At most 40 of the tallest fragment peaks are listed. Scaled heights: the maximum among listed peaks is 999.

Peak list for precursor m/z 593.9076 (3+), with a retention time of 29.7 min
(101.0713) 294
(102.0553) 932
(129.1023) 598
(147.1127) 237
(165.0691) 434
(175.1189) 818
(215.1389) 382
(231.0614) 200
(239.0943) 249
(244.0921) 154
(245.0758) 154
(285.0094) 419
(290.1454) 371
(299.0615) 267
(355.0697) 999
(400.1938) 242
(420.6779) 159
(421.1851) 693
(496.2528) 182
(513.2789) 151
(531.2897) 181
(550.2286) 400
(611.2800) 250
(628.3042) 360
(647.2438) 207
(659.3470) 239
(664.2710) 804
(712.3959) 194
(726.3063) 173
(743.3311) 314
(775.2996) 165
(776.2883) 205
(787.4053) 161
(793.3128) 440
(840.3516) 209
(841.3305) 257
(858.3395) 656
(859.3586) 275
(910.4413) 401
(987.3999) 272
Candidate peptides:
1) QRDIDDDEENEMDR 99%
Modified residues: none; Chemical formula: C67H106N22O33S; Precursor mass error: -0.2 ppm; Intensity explained: 60%; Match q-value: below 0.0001; Organism: Drosophila melanogaster; Precursor neutral mass: 1778.701 Da; Residues the ladder does not order: Q1-D3, D7-E8
Labelled peaks: 101.0713: a1; 102.0553: imm(E); 175.1189: y1; 231.0614: int(DD); 244.0921: int(EN); 245.0758: int(DE); 290.1454: y2; 400.1938: b3; 420.6779: b7-H2O(2+); 421.1851: y3; 496.2528: b4-NH3; 513.2789: b4; 550.2286: y4; 611.2800: b5-NH3; 628.3042: b5; 647.2438: y5-NH3; 664.2710: y5; 726.3063: b6-NH3; 743.3311: b6; 775.2996: y6-H2O; 776.2883: y6-NH3; 793.3128: y6; 840.3516: b7-H2O; 841.3305: b7-NH3; 987.3999: b8

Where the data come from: Derived from Drosophila melanogaster. Digestion: trypsin. Instrument: Q Exactive (fragmentation by HCD).